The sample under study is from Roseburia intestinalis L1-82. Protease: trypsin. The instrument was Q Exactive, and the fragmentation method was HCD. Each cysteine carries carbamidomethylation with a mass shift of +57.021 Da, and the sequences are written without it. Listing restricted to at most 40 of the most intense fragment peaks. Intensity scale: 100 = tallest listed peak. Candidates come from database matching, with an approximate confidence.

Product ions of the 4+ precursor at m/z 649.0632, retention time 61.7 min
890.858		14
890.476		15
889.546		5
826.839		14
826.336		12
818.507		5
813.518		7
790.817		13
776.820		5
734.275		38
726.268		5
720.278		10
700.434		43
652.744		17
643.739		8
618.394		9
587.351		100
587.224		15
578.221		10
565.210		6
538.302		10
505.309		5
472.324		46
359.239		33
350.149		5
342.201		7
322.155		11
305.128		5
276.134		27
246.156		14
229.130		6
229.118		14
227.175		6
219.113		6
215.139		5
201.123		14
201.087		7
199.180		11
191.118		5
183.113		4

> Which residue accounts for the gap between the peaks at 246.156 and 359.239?
The gap comes to 113.083. The residue that fits is leucine or isoleucine (L/I), residue mass 113.084.

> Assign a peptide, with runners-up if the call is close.
* WYADHDM(+15.99)HTMYIAEIIDILAR (prob. 90%)
* WYADHDMHTM(+15.99)YIAEIIDILAR (prob. 5%)

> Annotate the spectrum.
II-28 internal at 199.180, AE internal at 201.087, ID-28 internal at 201.123, II internal at 227.175, ID internal at 229.118, y2-17 at 229.130, y2 at 246.156, a2 at 322.155, IID internal at 342.201, b2 at 350.149, y3 at 359.239, y4 at 472.324, b9-18^2 at 578.221, b9^2 at 587.224, y5 at 587.351, b10-18^2 at 643.739, b10^2 at 652.744, y6 at 700.434, b11^2 at 734.275, b12^2 at 790.817, y7 at 813.518, b13^2 at 826.336, b13^2+i at 826.839, b14^2 at 890.858

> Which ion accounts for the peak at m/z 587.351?
Ion: y5. m/z: 587.351. Corresponds to the last 5 residues (DILAR), charge 1+.

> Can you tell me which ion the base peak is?
The peak at m/z 587.351 comes from y5, that is, the last 5 residues (DILAR), charge 1+.

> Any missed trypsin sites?
No, none.

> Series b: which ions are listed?
b2, b9, b10, b11, b12, b13 and b14.